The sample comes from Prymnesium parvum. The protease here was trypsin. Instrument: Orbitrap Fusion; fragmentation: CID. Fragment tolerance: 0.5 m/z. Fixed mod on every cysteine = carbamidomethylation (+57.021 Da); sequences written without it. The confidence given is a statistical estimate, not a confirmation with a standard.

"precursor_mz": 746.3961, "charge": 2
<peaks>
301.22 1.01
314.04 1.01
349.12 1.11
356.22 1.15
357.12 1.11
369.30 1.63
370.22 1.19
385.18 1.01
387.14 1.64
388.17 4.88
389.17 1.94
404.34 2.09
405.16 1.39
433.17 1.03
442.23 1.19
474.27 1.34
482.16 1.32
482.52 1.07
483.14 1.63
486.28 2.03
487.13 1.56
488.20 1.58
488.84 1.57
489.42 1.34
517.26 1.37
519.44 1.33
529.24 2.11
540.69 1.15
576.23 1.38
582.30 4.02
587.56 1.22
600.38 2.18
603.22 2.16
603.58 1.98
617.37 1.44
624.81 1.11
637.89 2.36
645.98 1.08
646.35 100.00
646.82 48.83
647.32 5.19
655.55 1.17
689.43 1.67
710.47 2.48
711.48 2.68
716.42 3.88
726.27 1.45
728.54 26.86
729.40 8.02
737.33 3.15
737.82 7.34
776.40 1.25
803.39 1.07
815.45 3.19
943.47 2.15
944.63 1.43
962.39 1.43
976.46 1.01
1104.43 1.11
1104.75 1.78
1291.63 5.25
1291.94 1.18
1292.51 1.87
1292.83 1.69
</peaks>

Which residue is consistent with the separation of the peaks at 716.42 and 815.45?
For a gap of 99.03, the match is valine (V), with residue mass 99.07.

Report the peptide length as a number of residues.
Residue count: 15.

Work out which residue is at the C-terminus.
K, lysine.

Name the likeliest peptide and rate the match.
TVPGGHQVINTPSGK
How sure: 0.99
Lower-ranked matches: n/a

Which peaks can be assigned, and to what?
388.17 = y4; 603.22 = y6; 716.42 = y7; 815.45 = y8; 943.47 = y9; 1291.63 = y13; 646.35 = y13++; 737.33 = prec-H2O++; 944.63 = y9 iso1

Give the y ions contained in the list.
y4, y6, y7, y8, y9 and y13.

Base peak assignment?
Assignment for m/z 646.35: y13++, i.e. the last 13 residues (PGGHQVINTPSGK), charge 2+.

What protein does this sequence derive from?
Glucosylceramidase (AB1Y20_005708, A0AB34J2U4), residues 520 to 534.